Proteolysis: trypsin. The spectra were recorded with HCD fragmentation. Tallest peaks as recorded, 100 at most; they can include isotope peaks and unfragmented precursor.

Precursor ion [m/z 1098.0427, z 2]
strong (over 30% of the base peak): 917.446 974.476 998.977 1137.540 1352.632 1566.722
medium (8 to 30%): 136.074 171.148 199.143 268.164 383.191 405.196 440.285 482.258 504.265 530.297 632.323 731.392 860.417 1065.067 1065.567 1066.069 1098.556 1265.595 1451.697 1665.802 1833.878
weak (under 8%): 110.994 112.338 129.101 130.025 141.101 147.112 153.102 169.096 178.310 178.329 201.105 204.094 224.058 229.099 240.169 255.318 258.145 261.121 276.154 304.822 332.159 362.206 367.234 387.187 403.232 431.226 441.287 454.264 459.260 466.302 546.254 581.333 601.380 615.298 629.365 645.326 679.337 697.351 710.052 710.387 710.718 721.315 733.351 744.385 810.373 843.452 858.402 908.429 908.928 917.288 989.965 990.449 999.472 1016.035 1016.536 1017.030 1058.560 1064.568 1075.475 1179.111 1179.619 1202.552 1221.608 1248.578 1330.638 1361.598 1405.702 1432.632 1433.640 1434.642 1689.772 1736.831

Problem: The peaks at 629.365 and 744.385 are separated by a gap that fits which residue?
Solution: gap=115.020; residue=aspartate (D); residue mass=115.027

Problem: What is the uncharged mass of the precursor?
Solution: 2194.071 Da, from (m/z − 1.00728) × 2.

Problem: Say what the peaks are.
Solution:
129.101 y1-H2O
136.074 imm(Y)
141.101 int. PA-CO
147.112 y1
169.096 int. PA
171.148 a2
199.143 b2
258.145 y2-H2O
261.121 int. YP
268.164 int. PAV
276.154 y2
332.159 int. YPA
362.206 b3
383.191 int. PAVD
387.187 y3-H2O
405.196 y3
431.226 int. VYPA
459.260 b4
482.258 int. PAVDV
504.265 y4
530.297 b5
615.298 y5-NH3
629.365 b6
632.323 y5
731.392 y6
744.385 b7
843.452 b8
908.429 y17-H2O^2+
908.928 y17-H2O^2+ isotope
917.446 y8
974.476 y9
989.965 y18-H2O^2+
998.977 y18^2+
999.472 y18^2+ isotope
1058.560 b10
1137.540 y10
1221.608 b11
1248.578 y11-NH3
1265.595 y11
1352.632 y12
1451.697 y13
1566.722 y14
1665.802 y15
1736.831 y16
1833.878 y17

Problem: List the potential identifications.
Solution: VVYPAVDVSQYGGEVQVEEK - secure

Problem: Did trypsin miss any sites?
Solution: Missed cleavages: none.

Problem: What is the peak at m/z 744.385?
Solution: m/z 744.385 is b7: the first 7 residues (VVYPAVD), charge 1+.

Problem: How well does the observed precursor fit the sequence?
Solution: The theoretical m/z is 1098.0470, which gives an error of -3.9 ppm.